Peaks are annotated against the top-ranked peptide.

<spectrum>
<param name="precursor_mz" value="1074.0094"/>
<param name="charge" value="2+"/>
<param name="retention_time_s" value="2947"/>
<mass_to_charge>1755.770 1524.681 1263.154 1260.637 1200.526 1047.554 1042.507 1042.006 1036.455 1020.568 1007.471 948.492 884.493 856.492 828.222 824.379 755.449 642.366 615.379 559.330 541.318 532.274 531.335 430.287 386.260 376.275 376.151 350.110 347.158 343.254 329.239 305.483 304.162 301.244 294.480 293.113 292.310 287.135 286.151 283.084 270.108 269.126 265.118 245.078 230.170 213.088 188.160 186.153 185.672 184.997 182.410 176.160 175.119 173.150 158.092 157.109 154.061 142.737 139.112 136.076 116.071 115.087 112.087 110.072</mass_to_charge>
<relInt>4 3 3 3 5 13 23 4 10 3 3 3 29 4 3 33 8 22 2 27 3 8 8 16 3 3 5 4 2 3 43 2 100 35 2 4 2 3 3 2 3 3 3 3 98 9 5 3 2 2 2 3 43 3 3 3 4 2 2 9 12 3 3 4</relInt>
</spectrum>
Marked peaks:
175.119	y1
304.162	y2
532.274	y4
824.379	y6
1036.455	y8
329.239	b1
430.287	b2
559.330	b3
948.492	b6
157.109	y1-18
158.092	y1-17
286.151	y2-18
287.135	y2-17
1524.681	y12-64
541.318	b3-18
642.366	b4-64
755.449	b5-64
884.493	b6-64
1047.554	b7-64
301.244	a1
531.335	a3
1042.006	prec-64^2+
213.088	int PD
245.078	int DE
265.118	int EY-28
293.113	int EY
376.151	int YPD
112.087	immonium R-17
136.076	immonium Y
230.170	tag ion
ID: (+229.16)-VTEM(+15.99)LEYPDYELDER
Estimated confidence: 99%
Also possible: -
Modified residues: a TMT 6/10/11-plex tag on the N-terminus and oxidation on M4
Chemical formula: C91[13C]4H144N19[15N]O34S
Calculated monoisotopic mass: 2145.9979 Da
Explained intensity: 81%
Cleavages seen: 9 of 14
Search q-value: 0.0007
Species: Mus musculus
Neutral mass: 2146.004 Da

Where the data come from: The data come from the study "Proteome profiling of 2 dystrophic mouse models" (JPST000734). Species sampled: Mus musculus. Experimental condition: strain: C57BL/6 background; material: tibialis anterior muscle; health: mixed: healthy and Duchenne muscular dystrophy models; time: 80 weeks of age; multiplexed genotypes: wild type, mdx, mdx52 (3 mice each); fraction: IEF fraction 01. The digestion used trypsin. Fragmentation by HCD; spectra measured on Q Exactive.